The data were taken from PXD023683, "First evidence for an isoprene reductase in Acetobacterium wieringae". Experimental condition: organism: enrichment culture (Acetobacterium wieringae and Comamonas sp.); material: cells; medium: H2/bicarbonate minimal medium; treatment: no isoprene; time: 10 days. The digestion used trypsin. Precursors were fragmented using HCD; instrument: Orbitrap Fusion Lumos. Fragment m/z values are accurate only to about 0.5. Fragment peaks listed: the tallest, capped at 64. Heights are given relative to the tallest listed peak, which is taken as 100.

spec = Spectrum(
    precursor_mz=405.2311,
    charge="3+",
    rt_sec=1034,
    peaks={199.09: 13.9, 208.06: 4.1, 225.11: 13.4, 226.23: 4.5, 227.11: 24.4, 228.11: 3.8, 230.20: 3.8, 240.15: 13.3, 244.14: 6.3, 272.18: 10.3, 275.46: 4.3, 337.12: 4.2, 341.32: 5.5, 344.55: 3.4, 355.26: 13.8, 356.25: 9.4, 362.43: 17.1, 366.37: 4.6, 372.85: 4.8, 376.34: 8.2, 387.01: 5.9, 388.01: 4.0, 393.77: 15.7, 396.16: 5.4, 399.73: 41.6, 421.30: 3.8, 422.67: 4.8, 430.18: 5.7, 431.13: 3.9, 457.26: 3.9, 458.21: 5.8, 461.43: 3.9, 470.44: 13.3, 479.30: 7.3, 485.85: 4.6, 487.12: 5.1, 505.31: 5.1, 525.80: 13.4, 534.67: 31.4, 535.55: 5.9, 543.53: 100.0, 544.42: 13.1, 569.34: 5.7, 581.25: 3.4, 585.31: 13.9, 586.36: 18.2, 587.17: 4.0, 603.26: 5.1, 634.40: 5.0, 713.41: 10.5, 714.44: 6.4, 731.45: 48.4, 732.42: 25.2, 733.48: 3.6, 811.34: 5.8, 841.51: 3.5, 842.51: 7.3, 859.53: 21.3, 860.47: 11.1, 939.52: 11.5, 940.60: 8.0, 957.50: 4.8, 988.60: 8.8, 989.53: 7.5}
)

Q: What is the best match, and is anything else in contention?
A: KPEKPEETKK
Certainty: very strong

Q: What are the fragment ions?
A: 543.53 y9^2; 731.45 y6; 534.67 b9^2; 732.42 y6 isotope; 859.53 y7; 355.26 b3 or b6^2; 470.44 b8^2; 939.52 b8; 860.47 y7 isotope; 713.41 y6-18; 988.60 y8; 376.34 y3; 940.60 b8 isotope; 842.51 y7-17; 505.31 y4; 634.40 y5; 366.37 y6^2; 841.51 y7-18

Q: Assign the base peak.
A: m/z 543.53 is identified as y9^2, representing the last 9 residues (PEKPEETKK), charge 2+.